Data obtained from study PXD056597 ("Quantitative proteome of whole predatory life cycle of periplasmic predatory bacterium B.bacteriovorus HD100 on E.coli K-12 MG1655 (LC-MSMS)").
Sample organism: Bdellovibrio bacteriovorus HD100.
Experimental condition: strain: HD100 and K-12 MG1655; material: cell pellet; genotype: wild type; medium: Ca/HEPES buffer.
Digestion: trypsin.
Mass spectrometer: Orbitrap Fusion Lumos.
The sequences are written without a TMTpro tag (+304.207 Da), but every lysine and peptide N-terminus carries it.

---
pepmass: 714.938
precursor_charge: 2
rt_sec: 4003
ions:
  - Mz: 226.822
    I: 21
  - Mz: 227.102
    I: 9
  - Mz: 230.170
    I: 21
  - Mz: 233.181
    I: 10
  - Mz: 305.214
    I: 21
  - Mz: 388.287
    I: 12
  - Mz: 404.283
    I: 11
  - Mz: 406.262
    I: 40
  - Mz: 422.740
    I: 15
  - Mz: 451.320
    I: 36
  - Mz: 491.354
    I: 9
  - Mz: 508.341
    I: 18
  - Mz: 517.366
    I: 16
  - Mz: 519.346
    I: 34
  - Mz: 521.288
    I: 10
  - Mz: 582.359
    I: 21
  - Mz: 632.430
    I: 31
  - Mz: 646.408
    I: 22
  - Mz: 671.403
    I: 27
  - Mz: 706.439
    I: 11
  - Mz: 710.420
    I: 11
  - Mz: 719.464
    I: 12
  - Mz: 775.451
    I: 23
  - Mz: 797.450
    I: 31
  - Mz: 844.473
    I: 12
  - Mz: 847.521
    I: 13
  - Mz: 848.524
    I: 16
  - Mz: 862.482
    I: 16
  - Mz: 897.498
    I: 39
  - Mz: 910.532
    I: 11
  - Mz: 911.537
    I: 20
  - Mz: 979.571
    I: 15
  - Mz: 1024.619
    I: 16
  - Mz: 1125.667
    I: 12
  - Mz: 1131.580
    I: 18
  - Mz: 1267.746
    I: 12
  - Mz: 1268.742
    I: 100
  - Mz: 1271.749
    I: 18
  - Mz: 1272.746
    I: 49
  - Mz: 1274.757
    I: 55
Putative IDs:
#1 TILSQMK 0.99
Molecular formula: C51[13C]14H115N11[15N]4O17S
Calculated monoisotopic mass: 1427.8667 Da
Share of listed intensity explained: 30%
Backbone bonds with an ion: 6 of 6
Protein: Uncharacterized protein (Bd1937, Q6MLR9)
Observed mass: 1427.861 Da
Order not fixed by the main ion series: none
Peak labels:
305.21	cleaved tag
406.26	b1
451.32	y1
491.35	a2
519.35	b2
582.36	y2
632.43	b3
710.42	y3
719.46	b4
797.45	y4
847.52	b5
910.53	y5